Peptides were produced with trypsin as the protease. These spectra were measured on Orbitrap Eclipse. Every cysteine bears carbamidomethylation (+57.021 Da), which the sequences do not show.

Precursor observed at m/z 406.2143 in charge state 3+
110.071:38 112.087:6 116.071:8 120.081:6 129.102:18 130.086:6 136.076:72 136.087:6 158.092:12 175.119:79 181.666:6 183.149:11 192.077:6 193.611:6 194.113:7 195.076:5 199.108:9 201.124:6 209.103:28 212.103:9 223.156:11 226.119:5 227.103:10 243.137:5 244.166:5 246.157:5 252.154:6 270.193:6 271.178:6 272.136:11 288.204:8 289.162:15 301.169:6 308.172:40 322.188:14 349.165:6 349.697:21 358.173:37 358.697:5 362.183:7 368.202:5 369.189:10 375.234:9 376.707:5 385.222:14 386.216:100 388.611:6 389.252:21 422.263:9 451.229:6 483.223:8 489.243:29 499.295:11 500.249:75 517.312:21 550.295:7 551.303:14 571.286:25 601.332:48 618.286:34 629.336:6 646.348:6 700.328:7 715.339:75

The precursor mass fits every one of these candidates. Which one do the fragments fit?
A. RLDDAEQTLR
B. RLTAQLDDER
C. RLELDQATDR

RLDDAEQTLR, labeled A. Series b and y, matched ions: 10 for A, 2 for B and 2 for C.

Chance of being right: 99%
Fragment ions:
112.087	R-NH3 immonium
158.092	y1-NH3
175.119	y1
270.193	b2
271.178	y2-NH3
288.204	y2
385.222	b3
389.252	y3
483.223	b4-NH3
500.249	b4
517.312	y4
571.286	b5
646.348	y5
700.328	b6